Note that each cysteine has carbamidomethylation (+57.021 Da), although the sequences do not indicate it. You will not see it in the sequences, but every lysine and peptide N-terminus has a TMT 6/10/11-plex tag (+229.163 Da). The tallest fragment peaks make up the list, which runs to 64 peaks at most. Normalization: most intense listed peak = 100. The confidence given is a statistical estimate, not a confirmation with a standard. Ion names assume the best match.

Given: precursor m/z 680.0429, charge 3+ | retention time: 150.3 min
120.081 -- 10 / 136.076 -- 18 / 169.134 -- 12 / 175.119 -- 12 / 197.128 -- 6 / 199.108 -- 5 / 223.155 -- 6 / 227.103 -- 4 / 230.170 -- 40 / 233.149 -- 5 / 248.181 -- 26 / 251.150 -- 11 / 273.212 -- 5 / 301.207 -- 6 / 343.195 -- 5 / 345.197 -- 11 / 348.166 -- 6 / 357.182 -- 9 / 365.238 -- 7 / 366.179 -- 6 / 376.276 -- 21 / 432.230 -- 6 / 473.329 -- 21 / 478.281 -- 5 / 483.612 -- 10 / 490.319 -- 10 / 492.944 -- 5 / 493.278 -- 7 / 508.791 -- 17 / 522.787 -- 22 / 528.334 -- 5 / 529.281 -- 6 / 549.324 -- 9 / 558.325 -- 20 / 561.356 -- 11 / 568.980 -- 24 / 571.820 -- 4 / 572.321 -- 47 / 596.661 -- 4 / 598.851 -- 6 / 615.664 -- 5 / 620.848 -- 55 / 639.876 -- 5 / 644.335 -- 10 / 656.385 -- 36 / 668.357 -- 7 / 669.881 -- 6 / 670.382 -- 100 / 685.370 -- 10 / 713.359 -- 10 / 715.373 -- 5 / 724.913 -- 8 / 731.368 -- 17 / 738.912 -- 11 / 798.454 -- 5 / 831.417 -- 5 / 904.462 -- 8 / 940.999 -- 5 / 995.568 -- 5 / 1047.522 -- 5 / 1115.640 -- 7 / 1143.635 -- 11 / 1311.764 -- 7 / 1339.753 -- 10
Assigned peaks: y2 (233.15) | b1 (345.20) | b2 (432.23) | b3 (529.28) | b4²⁺ (343.20) | b7²⁺ (522.79) | b8 (1143.64) | b8²⁺ (572.32) | b9²⁺ (620.85) | b10 (1339.75) | b10²⁺ (670.38) | b11²⁺ (738.91) | b4-NH3 (668.36) | b5-NH3 (831.42) | a8 (1115.64) | a10 (1311.76) | internal-HLD (366.18) | immonium Y (136.08) | cleaved tag (230.17)
Possible sequences:
1) DSPRYPVVPVHLDTTI - 99%
Mods: only the fixed ones
Elemental formula: C90[13C]4H149N22[15N]O27
Calculated mass: 2037.1098 Da
Explained intensity: 46%
Backbone bonds with an ion: 10 of 15
Source protein: Eosinophil cationic protein (RNASE3, P12724)
Measured neutral mass: 2037.107 Da
Stretches of unproven order: Y5-V7, L12-T14, T15-I16

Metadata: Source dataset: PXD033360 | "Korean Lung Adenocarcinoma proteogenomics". Species sampled: Homo sapiens. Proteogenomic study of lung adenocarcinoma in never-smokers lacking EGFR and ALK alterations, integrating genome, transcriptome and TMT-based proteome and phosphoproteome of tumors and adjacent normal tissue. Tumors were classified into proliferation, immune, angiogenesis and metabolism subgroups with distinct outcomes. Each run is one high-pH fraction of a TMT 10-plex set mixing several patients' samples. Sample details: material: lung tissue; clinical group: never-smoker lung adenocarcinoma without EGFR or ALK alteration; extract: tryptic peptides, high-pH reversed-phase fraction, global proteome; fraction: 12. The proteins underwent trypsin digestion. The instrument was Q Exactive, and the fragmentation method was HCD.